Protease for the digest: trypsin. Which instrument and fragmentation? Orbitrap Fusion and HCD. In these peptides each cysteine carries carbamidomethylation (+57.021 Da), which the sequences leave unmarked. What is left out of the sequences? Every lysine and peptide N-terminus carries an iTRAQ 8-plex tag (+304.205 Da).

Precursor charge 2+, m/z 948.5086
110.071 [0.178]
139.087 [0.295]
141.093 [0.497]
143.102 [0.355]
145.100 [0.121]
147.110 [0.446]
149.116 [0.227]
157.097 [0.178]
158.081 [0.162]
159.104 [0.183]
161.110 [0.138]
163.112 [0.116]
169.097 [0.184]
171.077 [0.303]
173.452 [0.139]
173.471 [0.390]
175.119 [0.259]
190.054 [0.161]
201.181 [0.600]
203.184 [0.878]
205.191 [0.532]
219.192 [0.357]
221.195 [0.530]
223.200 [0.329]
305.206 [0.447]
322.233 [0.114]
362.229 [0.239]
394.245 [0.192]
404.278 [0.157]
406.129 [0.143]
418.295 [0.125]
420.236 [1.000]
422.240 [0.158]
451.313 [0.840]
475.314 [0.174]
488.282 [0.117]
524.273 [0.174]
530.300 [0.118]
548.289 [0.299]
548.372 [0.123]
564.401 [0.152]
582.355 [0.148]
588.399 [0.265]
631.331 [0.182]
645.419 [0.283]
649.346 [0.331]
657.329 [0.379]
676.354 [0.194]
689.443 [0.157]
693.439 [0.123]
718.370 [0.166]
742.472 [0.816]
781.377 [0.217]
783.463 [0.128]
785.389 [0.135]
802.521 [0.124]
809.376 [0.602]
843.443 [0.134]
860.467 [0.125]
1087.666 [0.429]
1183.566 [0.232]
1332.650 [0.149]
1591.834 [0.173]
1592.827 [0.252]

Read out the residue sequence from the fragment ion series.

Neutral precursor mass: 1895.003 Da, from m/z 948.5086 at charge 2+.

From the C-terminus, the y series, with water plus one proton (19.018) as its origin:
y1 451.313: +432.295 = K(+304.21)
y2 564.401: +113.088 = L/I
y3 693.439: +129.038 = E
y? 1087.666: +394.227 = an unread stretch
Beyond the last y ion, up to the whole peptide (MH+): 808.34 = an unread stretch

Take a proton (1.007) as the start and read the b series from the N-terminus:
b1 420.236: +419.229 = D with the terminal +304.21
b2 548.289: +128.053 = Q
b3 649.346: +101.057 = T
b4 809.376: +160.030 = C(+57.02)
b? 1332.650: +523.274 = an unread stretch
Subtract the last b ion from the whole peptide (MH+, less water): 545.35 = an unread stretch

What the steps support is DQTC[gap 394.227]ELK; they leave the rest open. L is written for L/I.

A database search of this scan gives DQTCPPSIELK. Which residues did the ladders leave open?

PPSI weighs 394.222, for the gap of 394.227.
Its calculated mass is 1895.028 Da, and the precursor gives 1895.003.

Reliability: 90%
Matched peaks:
420.236	b1
451.313	y1
524.273	int(PPSIE)
548.289	b2
564.401	y2
631.331	b3-H2O
649.346	b3
693.439	y3
781.377	a4
809.376	b4
1087.666	y7
1332.650	b9